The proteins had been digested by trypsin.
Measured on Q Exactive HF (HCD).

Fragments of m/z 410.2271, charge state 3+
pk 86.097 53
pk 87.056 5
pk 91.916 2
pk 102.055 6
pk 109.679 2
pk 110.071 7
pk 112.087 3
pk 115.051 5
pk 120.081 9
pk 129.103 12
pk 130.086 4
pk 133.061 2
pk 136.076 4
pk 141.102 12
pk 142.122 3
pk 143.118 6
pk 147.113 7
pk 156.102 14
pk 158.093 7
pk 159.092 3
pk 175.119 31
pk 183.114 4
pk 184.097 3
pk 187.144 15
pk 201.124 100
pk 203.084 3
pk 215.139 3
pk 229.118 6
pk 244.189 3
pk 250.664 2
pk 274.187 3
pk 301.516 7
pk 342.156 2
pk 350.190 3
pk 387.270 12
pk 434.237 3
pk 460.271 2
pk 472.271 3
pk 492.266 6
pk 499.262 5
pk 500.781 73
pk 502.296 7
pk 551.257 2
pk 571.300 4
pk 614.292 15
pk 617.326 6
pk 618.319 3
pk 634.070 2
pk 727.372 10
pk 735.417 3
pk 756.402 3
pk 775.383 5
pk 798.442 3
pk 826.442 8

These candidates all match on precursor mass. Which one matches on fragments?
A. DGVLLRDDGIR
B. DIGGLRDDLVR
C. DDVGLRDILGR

The answer is B, DIGGLRDDLVR. A count of matched b and y ions gives 1 for A, 9 for B and 2 for C.

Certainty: 99%
Ion assignments: imm(L/I) 86.097; int GG-CO 87.056; imm(R-NH3) 112.087; int GG 115.051; y(1)-NH3 158.093; y(1) 175.119; a(2) 201.124; b(2) 229.118; y(2) 274.187; y(3) 387.270; y(8)²⁺ 472.271; y(9)-NH3²⁺ 492.266; y(9)²⁺ 500.781; y(4) 502.296; y(5) 617.326; b(7) 727.372; y(6)-NH3 756.402